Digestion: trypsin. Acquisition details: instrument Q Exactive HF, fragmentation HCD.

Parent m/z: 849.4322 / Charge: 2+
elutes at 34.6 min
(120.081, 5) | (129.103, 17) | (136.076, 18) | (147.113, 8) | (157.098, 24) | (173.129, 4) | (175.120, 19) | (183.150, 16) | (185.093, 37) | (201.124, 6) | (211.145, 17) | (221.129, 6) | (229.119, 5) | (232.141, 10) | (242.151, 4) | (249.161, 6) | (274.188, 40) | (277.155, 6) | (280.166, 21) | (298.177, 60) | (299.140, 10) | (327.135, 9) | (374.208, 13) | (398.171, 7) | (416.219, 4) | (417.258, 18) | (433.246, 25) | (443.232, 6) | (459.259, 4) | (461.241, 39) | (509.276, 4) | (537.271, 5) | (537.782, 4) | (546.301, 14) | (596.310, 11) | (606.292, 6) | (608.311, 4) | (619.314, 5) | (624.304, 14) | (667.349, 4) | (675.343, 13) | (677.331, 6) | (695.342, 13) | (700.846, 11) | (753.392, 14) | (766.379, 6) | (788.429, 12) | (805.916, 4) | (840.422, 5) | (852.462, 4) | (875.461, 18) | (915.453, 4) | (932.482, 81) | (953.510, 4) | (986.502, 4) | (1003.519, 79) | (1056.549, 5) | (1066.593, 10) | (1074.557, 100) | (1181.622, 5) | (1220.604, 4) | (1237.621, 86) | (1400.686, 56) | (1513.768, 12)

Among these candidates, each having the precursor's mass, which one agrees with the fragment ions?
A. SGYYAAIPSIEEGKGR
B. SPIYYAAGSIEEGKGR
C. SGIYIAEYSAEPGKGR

(B)

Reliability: very strong
Explained peaks:
- 175.120: y1+ +R
- 232.141: y2+ +G
- 417.258: y4+ +GK
- 546.301: y5+ +E
- 675.343: y6+ +E
- 788.429: y7+ +I
- 875.461: y8+ +S
- 932.482: y9+ +G
- 1003.519: y10+ +A
- 1074.557: y11+ +A
- 537.782: y11++
- 1237.621: y12+ +Y
- 619.314: y12++
- 1400.686: y13+ +Y
- 700.846: y13++
- 1513.768: y14+ +I
- 805.916: y15++ +P
- 185.093: b2+ +SP
- 298.177: b3+ +I
- 461.241: b4+ +Y
- 624.304: b5+ +Y
- 695.342: b6+ +A
- 766.379: b7+ +A
- 915.453: y9-NH3+
- 1056.549: y11-H2O+
- 1220.604: y12-NH3+
- 280.166: b3-H2O+
- 443.232: b4-H2O+
- 606.292: b5-H2O+
- 677.331: b6-H2O+
- 157.098: a2+
- 433.246: a4+
- 596.310: a5+
- 667.349: a6+
- 840.422: precursor-H2O++
- 173.129: SI-CO internal
- 183.150: PI-CO internal
- 201.124: SI internal
- 211.145: PI internal
- 249.161: IY-CO internal
- 277.155: IY internal
- 299.140: YY-CO internal
- 327.135: YY internal
- 374.208: PIY internal
- 398.171: YYA internal
- 537.271: PIYY internal
- 608.311: PIYYA internal
- 136.076: imm Y